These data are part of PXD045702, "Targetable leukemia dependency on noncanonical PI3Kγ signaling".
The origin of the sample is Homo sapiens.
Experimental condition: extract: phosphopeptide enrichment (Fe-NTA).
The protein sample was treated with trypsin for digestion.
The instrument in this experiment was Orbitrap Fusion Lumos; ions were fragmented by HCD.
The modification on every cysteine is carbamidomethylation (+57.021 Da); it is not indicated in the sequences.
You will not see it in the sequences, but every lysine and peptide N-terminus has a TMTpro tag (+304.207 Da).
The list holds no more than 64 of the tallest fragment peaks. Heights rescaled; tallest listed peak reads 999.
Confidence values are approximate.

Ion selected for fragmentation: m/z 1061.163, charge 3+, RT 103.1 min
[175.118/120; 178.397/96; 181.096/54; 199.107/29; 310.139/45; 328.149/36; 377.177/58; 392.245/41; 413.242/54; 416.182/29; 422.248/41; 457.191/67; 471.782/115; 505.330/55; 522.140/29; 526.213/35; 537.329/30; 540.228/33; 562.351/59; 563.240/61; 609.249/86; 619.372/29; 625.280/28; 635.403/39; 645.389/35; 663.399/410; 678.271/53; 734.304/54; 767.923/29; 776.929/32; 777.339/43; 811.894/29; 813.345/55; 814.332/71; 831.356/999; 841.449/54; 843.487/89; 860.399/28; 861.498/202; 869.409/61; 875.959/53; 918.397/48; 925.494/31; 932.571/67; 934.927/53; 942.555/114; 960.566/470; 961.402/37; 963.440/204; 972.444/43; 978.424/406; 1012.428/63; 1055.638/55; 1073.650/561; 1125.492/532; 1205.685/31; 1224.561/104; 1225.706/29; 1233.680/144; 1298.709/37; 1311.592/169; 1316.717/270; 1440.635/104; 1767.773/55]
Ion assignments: 831.356 is y8, 1073.650 is b8, 1125.492 is y10, 960.566 is b7, 663.399 is b4, 978.424 is y9, 1316.717 is b10-H3PO4, 861.498 is b6, 1311.592 is y12, 1233.680 is b9, 175.118 is y1, 942.555 is b7-H2O, 1440.635 is y13, 1224.561 is y11, 843.487 is b6-H2O, 814.332 is y8-NH3, 932.571 is a7, 457.191 is internal PTEE, 563.240 is y5, 562.351 is b3, 377.177 is y3, 1055.638 is b8-H2O, 505.330 is b2, 813.345 is y8-H2O, 1767.773 is y16, 181.096 is internal TP-H2O, 734.304 is y7, 310.139 is internal PTE-H2O, 392.245 is b1, 635.403 is a4, 961.402 is y9-NH3, 328.149 is internal PTE, 645.389 is b4-H2O, 1205.685 is a9, 416.182 is y8++, 199.107 is internal TP
Suggested sequence: SLGTPTVICT[Phospho]PTEESVFFPGNGESDR, 95%
Elemental formula: C128[13C]7H211N32[15N]2O50PS; Theoretical neutral mass: 3180.4647 Da; Matched intensity: 80%; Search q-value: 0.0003; Source protein: Outer kinetochore KNL1 complex subunit KNL1 (KNL1, Q8NG31); Location: 1008-1033; Protein's organism: Homo sapiens; Observed mass: 3180.467 Da